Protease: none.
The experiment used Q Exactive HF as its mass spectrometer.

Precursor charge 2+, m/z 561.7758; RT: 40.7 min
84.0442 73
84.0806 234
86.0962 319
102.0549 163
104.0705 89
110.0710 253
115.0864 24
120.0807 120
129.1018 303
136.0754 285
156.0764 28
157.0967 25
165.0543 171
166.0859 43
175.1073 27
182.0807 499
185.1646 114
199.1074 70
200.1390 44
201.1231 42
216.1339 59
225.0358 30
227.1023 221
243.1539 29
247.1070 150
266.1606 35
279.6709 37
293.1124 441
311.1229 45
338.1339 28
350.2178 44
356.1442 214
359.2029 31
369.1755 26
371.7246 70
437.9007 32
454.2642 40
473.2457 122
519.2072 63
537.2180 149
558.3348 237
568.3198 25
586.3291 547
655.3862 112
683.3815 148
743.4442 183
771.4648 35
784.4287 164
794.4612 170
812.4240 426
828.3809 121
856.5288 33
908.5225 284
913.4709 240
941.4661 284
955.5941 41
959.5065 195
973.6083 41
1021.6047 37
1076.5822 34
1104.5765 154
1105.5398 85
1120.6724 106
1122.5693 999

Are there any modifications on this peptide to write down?
Negative.

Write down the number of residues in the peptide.
9 residues long.

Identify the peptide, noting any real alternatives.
{"TTRNLPEEY": "high, 99%"}

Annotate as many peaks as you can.
y_1 = 182.0807, y_2 = 311.1229, y_4 = 537.2180, b_3 = 359.2029, b_4 = 473.2457, b_5 = 586.3291, b_6 = 683.3815, b_7 = 812.4240, b_8 = 941.4661, y_2-H2O = 293.1124, y_4-H2O = 519.2072, b_5-H2O = 568.3198, a_2 = 175.1073, a_5 = 558.3348, a_6 = 655.3862, a_7 = 784.4287, a_8 = 913.4709, int. PEE-H2O = 338.1339, int. PEE = 356.1442, imm(E-H2O) = 84.0442, imm(L/I) = 86.0962, imm(E) = 102.0549, imm(Y) = 136.0754

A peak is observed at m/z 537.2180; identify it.
Ion: y_4. m/z: 537.2180. Corresponds to the last 4 residues (PEEY), charge 1+.

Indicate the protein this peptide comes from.
DNA mismatch repair protein Msh6 (MSH6, P52701, Homo sapiens), residues 986 to 994.

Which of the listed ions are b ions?
b3, b4, b5, b6, b7 and b8.

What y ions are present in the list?
y1, y2 and y4.